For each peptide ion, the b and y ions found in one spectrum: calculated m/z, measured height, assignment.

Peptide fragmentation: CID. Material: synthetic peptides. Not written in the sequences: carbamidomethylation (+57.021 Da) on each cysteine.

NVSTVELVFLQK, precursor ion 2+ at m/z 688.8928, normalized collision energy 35
214.119:214 b2
275.171:61 y2
301.151:80 b3
374.242:67 y6++
388.255:138 y3
402.198:99 b4
488.297:25 y8++
501.267:183 b5
535.324:707 y4
582.337:176 y10++
630.309:115 b6
631.871:246 y11++
634.392:206 y5
743.393:85 b7
747.476:178 y6
842.462:293 b8
876.519:687 y7
975.587:919 y8
989.530:59 b9
1076.635:305 y9
1102.614:73 b10
1163.667:999 y10
1230.673:328 b11
1262.735:5 y11

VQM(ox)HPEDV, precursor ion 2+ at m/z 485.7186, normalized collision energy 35
228.134:168 b2
233.113:89 y2
305.144:1 b5++
362.156:5 y3
369.666:53 b6++
372.155:3 y6++
375.170:22 b3
427.179:999 b7++
436.184:326 y7++
459.209:382 y4
512.229:276 b4
596.267:52 y5
609.281:8 b5
738.324:213 b6
743.303:570 y6
853.351:143 b7
871.361:89 y7

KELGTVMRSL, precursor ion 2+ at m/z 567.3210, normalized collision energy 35
219.134:13 y2
258.145:87 b2
265.153:1 b5++
303.176:3 y5++
371.229:131 b3
375.235:90 y3
380.207:2 b7++
382.210:5 y7++
428.250:47 b4
458.258:114 b8++
501.774:179 b9++
503.273:20 y9++
506.276:230 y4
529.298:60 b5
605.344:212 y5
628.366:62 b6
706.392:148 y6
759.407:36 b7
763.413:665 y7
876.497:999 y8
915.508:11 b8
1002.540:8 b9
1005.540:727 y9